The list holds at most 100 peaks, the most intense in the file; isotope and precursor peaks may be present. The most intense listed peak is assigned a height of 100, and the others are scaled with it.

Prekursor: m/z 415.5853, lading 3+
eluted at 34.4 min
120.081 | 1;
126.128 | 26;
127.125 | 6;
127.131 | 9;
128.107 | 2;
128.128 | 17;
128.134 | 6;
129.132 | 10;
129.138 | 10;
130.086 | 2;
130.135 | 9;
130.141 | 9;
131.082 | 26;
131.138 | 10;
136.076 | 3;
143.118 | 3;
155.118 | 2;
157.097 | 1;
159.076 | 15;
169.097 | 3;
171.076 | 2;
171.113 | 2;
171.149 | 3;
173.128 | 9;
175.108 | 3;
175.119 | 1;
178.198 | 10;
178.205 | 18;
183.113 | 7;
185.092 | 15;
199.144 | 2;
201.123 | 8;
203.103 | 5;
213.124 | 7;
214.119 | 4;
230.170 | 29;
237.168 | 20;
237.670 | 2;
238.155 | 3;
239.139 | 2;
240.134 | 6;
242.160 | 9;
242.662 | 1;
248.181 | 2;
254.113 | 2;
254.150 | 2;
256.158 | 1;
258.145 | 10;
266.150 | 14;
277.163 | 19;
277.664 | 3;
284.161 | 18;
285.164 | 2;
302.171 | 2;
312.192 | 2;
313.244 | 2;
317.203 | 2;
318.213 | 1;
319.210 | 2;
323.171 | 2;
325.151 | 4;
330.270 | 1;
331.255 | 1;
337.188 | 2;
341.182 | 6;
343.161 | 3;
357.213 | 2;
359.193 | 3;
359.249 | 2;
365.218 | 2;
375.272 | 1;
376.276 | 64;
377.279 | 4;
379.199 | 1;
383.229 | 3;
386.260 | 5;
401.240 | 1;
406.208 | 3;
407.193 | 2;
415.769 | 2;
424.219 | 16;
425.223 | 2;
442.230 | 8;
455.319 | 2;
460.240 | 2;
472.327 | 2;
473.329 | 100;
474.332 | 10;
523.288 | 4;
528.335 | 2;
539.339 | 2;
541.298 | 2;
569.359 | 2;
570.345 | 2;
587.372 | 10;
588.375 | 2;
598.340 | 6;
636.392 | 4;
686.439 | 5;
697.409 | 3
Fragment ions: 376.276 is y1, 473.329 is y2, 237.168 is y2++, 587.372 is y3, 686.439 is y4, 159.076 is b2, 258.145 is b3, 359.193 is b4, 460.240 is b5, 359.249 is y1-NH3, 455.319 is y2-H2O, 569.359 is y3-H2O, 570.345 is y3-NH3, 240.134 is b3-H2O, 341.182 is b4-H2O, 442.230 is b5-H2O, 541.298 is b6-H2O, 143.118 is internal AV-CO, 171.113 is internal AV, 171.149 is internal VV-CO, 173.128 is internal VT-CO, 175.108 is internal TT-CO, 183.113 is internal VT-H2O, 185.092 is internal TT-H2O, 199.144 is internal VV, 201.123 is internal VT, 203.103 is internal TT, 214.119 is internal VN, 284.161 is internal VTT-H2O, 302.171 is internal VTT, 401.240 is internal VTTV, 230.170 is tag ion, 126.128 is reporter ion, 127.125 is reporter ion, 127.131 is reporter ion, 128.128 is reporter ion, 128.134 is reporter ion, 129.132 is reporter ion, 129.138 is reporter ion, 130.135 is reporter ion, 130.141 is reporter ion, 131.138 is reporter ion, 237.670 is y2++ iso1, 285.164 is internal VTT-H2O iso1, 377.279 is y1 iso1, 474.332 is y2 iso1, 588.375 is y3 iso1
Best match: SAVTTVVNPK[TMT6plex]
Assignment confidence: 99%
Modified residues: a TMT 6/10/11-plex tag on K10 | Formula: C52[13C]4H98N13[15N]O17 | Mass error: +0.1 ppm | Explained intensity: 69% | Protein: Integrin beta-1 (Itgb1, P09055) | Residues: 785-794 | Organism: Mus musculus | Precursor neutral mass: 1243.734 Da

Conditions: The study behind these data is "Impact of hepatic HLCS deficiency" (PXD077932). Derived from Mus musculus. Sample details: run type: fraction series; material: liver; genotype: Hlcs floxed; time: 24 h fasted; tmt mix: eGFP-injected control and iCre-injected Hlcs liver knockout; fraction: 18. Enzyme: trypsin. Mass spectrometer Orbitrap Fusion Lumos, fragmentation HCD.